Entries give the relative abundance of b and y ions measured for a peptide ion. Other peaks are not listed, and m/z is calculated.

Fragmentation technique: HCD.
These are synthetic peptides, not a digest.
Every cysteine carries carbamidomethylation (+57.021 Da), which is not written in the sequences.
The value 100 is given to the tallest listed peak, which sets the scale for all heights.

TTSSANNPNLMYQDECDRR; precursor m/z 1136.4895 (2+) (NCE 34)
175.119(100.0%) <y1>
331.220(78.4%) <y2>
606.278(14.2%) <y4>
676.290(15.6%) <b7>
735.320(40.5%) <y5>
798.848(58.1%) <y12++>
855.870(16.7%) <y13++>
948.410(16.6%) <y15++>
1000.469(12.4%) <b10>
1537.659(13.8%) <b14>

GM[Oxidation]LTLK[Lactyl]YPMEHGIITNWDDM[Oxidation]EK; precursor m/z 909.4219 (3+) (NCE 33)
147.113(89.8%) <y1>
212.099(14.7%) <y3++>
276.155(35.7%) <y2>
423.191(90.2%) <y3>
538.218(100.0%) <y4>
653.245(72.6%) <y5>
737.835(37.3%) <y12++>
839.324(37.1%) <y6>
953.367(46.7%) <y7>
1054.415(33.3%) <y8>
1280.583(14.1%) <y10>

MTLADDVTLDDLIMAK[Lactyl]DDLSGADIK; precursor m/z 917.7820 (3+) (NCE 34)
147.113(32.5%) <y1>
233.095(12.2%) <b2>
260.197(50.6%) <y2>
346.180(12.7%) <b3>
375.224(29.9%) <y3>
446.261(10.5%) <y4>
503.282(44.4%) <y5>
532.244(11.6%) <b5>
590.314(59.2%) <y6>
647.271(22.1%) <b6>
703.398(35.4%) <y7>
746.339(26.0%) <b7>
818.425(42.2%) <y8>
847.387(16.3%) <b8>
933.452(100.0%) <y9>
960.471(11.7%) <b9>
1133.568(61.1%) <y10>
1190.525(37.0%) <b11>
1204.606(74.2%) <y11>
1335.646(69.9%) <y12>
1448.730(10.6%) <y13>

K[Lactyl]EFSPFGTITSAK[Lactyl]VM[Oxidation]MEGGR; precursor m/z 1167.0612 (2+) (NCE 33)
175.119(26.6%) <y1>
232.140(3.7%) <y2>
289.162(34.0%) <y3>
330.166(100.0%) <b2>
418.204(16.6%) <y4>
477.234(74.0%) <b3>
564.266(16.7%) <b4>
661.319(3.5%) <b5>
696.280(23.8%) <y6>
795.349(17.5%) <y7>
808.388(2.2%) <b6>
865.409(2.9%) <b7>
885.432(4.7%) <y16++>
966.457(1.8%) <b8>
995.465(14.5%) <y8>
1002.482(21.5%) <y18++>
1066.502(14.0%) <y9>
1153.534(24.6%) <y10>
1254.582(45.8%) <y11>
1367.666(16.8%) <y12>
1468.713(9.1%) <y13>
1525.735(21.7%) <y14>
1672.803(6.6%) <y15>
1769.856(18.9%) <y16>
1856.888(3.0%) <y17>

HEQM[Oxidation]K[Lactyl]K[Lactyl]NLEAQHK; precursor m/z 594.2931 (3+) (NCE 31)
147.113(29.1%) <y1>
198.087(2.1%) <b3++>
206.619(0.1%) <y3++>
242.137(3.6%) <y4++>
267.109(30.2%) <b2>
271.605(1.6%) <b4++>
284.172(67.6%) <y2>
306.659(1.8%) <y5++>
363.201(20.7%) <y6++>
371.663(2.3%) <b5++>
395.167(30.5%) <b3>
412.230(11.3%) <y3>
420.222(14.2%) <y7++>
471.721(18.7%) <b6++>
483.267(59.2%) <y4>
520.280(7.8%) <y8++>
528.743(26.6%) <b7++>
542.203(25.8%) <b4>
585.285(60.4%) <b8++>
612.310(100.0%) <y5>
620.338(2.5%) <y9++>
649.806(1.5%) <b9++>
685.324(0.6%) <b10++>
693.856(1.2%) <y10++>
725.394(56.4%) <y6>
742.319(70.7%) <b5>
749.354(9.2%) <b11++>
757.885(0.4%) <y11++>
817.883(2.7%) <b12++>
822.406(34.8%) <y12++>
839.437(95.5%) <y7>
942.435(27.5%) <b6>
1039.553(17.4%) <y8>
1056.478(32.7%) <b7>
1169.562(4.0%) <b8>
1239.669(2.1%) <y9>
1298.604(2.1%) <b9>
1369.642(2.0%) <b10>

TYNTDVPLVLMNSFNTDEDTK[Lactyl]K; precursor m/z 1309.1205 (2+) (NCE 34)
265.118(96.1%) <b2>
347.229(36.5%) <y2>
379.161(47.4%) <b3>
448.277(42.9%) <y3>
480.209(35.2%) <b4>
563.304(53.2%) <y4>
595.236(100.0%) <b5>
692.346(41.5%) <y5>
807.373(60.6%) <y6>
908.421(40.9%) <y7>
1256.564(67.3%) <y10>
1370.607(48.4%) <y11>
1501.647(67.3%) <y12>
1614.732(47.2%) <y13>
1923.937(52.0%) <y16>

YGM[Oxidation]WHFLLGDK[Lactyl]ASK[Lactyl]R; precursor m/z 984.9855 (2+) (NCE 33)
175.119(62.7%) <y1>
221.092(11.7%) <b2>
368.127(23.6%) <b3>
708.386(13.5%) <y11++>
733.420(38.2%) <y5>
838.334(16.4%) <b6>
905.469(55.3%) <y7>
1018.553(61.3%) <y8>
1131.637(81.6%) <y9>
1278.705(100.0%) <y10>
1415.764(39.6%) <y11>

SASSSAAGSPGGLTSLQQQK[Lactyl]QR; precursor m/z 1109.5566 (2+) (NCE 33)
159.076(4.9%) <b2>
175.119(7.0%) <y1>
246.108(3.8%) <b3>
303.178(7.6%) <y2>
333.140(2.7%) <b4>
420.173(1.8%) <b5>
503.294(7.9%) <y3>
562.247(3.5%) <b7>
631.352(10.3%) <y4>
706.300(2.2%) <b9>
756.910(12.0%) <y13++>
759.411(12.8%) <y5>
887.469(16.2%) <y6>
1000.553(10.1%) <y7>
1087.585(18.5%) <y8>
1188.633(23.2%) <y9>
1301.717(4.0%) <y10>
1358.739(7.1%) <y11>
1415.760(9.1%) <y12>
1512.813(100.0%) <y13>
1599.845(12.8%) <y14>
1656.866(26.5%) <y15>
1727.903(8.7%) <y16>
1798.941(3.0%) <y17>

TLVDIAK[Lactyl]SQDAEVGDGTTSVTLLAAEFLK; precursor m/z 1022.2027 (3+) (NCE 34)
147.113(16.4%) <y1>
215.139(100.0%) <b2>
260.197(20.2%) <y2>
314.207(18.5%) <b3>
407.265(39.3%) <y3>
429.234(53.0%) <b4>
536.308(42.2%) <y4>
542.318(20.2%) <b5>
596.353(8.5%) <y11++>
607.345(49.0%) <y5>
613.356(26.8%) <b6>
678.382(72.6%) <y6>
791.466(52.5%) <y7>
813.472(28.2%) <b7>
900.504(10.6%) <b8>
904.550(31.2%) <y8>
1005.598(93.8%) <y9>
1104.666(32.4%) <y10>
1143.589(12.3%) <b10>
1191.698(55.0%) <y11>
1214.626(14.1%) <b11>
1262.145(6.9%) <y24++>
1292.746(36.9%) <y12>
1343.669(11.3%) <b12>
1450.815(13.8%) <y14>
1565.842(9.2%) <y15>
1622.864(21.0%) <y16>

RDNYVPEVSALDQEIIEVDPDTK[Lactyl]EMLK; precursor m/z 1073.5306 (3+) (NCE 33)
147.113(4.9%) <y1>
260.197(3.6%) <y2>
272.135(1.3%) <b2>
386.178(1.8%) <b3>
391.237(5.5%) <y3>
487.241(2.4%) <b8++>
517.265(5.1%) <y8++>
520.280(9.8%) <y4>
530.757(2.5%) <b9++>
549.242(10.9%) <b4>
566.275(1.7%) <b10++>
574.779(0.9%) <y9++>
622.817(2.6%) <b11++>
648.310(100.0%) <b5>
680.331(1.5%) <b12++>
720.396(6.5%) <y5>
744.360(2.2%) <b13++>
745.363(3.9%) <b6>
808.881(15.7%) <b14++>
821.444(13.9%) <y6>
865.423(1.3%) <b15++>
874.405(19.1%) <b7>
936.471(4.3%) <y7>
973.474(24.8%) <b8>
1033.523(73.0%) <y8>
1060.506(9.4%) <b9>
1131.543(21.5%) <b10>
1148.550(37.3%) <y9>
1244.627(15.8%) <b11>
1247.619(22.1%) <y10>
1359.654(20.8%) <b12>
1376.661(21.0%) <y11>
1487.713(4.2%) <b13>
1489.745(19.5%) <y12>
1602.829(5.4%) <y13>
1616.755(13.3%) <b14>
1729.839(3.5%) <b15>
1731.872(2.8%) <y14>
1842.923(1.1%) <b16>

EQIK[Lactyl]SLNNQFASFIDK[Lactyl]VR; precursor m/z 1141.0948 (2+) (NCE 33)
175.119(76.3%) <y1>
258.108(87.6%) <b2>
274.187(24.2%) <y2>
371.193(37.6%) <b3>
474.303(100.0%) <y3>
571.309(13.1%) <b4>
589.330(52.8%) <y4>
658.341(6.2%) <b5>
702.414(29.1%) <y5>
849.483(42.3%) <y6>
936.515(70.4%) <y7>
1007.552(76.4%) <y8>
1076.573(5.8%) <y17++>
1154.620(76.1%) <y9>
1282.679(35.4%) <y10>
1396.722(57.5%) <y11>
1510.765(76.1%) <y12>
1623.849(37.2%) <y13>
1710.881(76.8%) <y14>
1910.997(18.3%) <y15>